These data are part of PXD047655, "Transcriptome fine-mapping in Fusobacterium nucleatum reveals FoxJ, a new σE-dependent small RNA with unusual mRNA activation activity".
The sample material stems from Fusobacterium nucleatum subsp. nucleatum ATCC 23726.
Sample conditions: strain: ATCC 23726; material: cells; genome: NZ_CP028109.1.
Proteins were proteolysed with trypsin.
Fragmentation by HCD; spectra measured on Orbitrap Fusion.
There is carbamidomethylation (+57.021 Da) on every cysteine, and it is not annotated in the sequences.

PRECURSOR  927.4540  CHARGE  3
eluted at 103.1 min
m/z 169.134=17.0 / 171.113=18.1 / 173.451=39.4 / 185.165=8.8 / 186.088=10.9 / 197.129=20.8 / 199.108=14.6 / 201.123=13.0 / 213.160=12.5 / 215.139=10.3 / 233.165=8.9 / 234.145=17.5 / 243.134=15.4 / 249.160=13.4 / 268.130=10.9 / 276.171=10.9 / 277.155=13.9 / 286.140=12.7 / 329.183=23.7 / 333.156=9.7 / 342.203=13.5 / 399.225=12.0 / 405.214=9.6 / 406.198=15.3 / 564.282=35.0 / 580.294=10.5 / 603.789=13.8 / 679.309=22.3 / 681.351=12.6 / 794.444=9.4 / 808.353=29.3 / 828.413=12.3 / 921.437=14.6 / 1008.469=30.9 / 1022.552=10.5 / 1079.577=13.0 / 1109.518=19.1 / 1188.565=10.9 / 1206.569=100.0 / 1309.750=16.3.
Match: FKEIYLEVGFQGYPTSIEDCGISK
Match confidence: near certain
Not ruled out: none close
Modifications: only the fixed ones; Calculated monoisotopic mass: 2779.3415 Da; Error: -0.5 ppm; Explained intensity: 73%; From protein: Cytidylyltransferase (spsF, D5RFG0); Location: 155-178; Protein's organism: Fusobacterium nucleatum; Observed mass: 2779.340 Da; Residues whose order the peaks leave open: F1-K2, I4-L6, E7-V8, F10-Y13, C20-I22, S23-K24
Peak labels: int GI 171.11 | int QG 186.09 | int PT 199.11 | int SI 201.12 | int EI-CO 215.14 | y2 234.15 | int EI 243.13 | int IY-CO 249.16 | int EVG-H2O 268.13 | b2 276.17 | int IY 277.16 | int EVG 286.14 | int GFQ 333.16 | int LEV 342.20 | int LEVG 399.23 | b3 405.21 | int EIY 406.20 | y5 564.28 | y11^2 603.79 | y6 679.31 | b6 794.44 | y7 808.35 | y8 921.44 | y9 1008.47 | b8 1022.55 | b9 1079.58 | y10 1109.52 | y11 1206.57